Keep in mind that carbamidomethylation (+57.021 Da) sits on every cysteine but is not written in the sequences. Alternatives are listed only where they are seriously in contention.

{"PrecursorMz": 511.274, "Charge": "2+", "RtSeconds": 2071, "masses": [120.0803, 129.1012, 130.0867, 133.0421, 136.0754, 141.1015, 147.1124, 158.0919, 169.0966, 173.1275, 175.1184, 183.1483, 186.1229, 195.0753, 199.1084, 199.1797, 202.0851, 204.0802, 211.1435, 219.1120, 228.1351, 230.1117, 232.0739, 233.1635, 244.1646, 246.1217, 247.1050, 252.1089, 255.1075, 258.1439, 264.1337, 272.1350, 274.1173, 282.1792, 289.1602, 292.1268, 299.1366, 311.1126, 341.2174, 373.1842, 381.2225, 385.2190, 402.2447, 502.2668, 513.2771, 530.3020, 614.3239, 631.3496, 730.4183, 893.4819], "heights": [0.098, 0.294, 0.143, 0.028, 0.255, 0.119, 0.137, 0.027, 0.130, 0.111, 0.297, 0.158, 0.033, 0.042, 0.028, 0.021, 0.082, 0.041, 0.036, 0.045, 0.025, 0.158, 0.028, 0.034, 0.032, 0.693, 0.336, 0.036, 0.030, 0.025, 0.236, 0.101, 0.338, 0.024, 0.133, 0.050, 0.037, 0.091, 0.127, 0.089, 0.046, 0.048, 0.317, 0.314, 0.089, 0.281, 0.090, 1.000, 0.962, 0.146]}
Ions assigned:
136.08	Imm-Y
158.09	y1-NH3+
175.12	y1+
228.14	internal IN
230.11	internal TQ
264.13	a2+
272.14	y2-NH3+
274.12	b2-H2O+
289.16	y2+
292.13	b2+
373.18	b3-H2O+
385.22	y3-NH3+
402.24	y3+
502.27	precursor-H2O++
513.28	y4-NH3+
530.30	y4+
614.32	y5-NH3+
631.35	y5+
730.42	y6+
893.48	y7+
Ranking:
  QYVTQINR: very high, 99%
Chemical formula: C44H72N14O14
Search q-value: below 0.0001
Species: Mus musculus
Measured neutral mass: 1020.533 Da
Order not fixed by the main ion series: none

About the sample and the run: The sample under study is from Mus musculus. Protein digestion was performed with trypsin. Spectra from Q Exactive.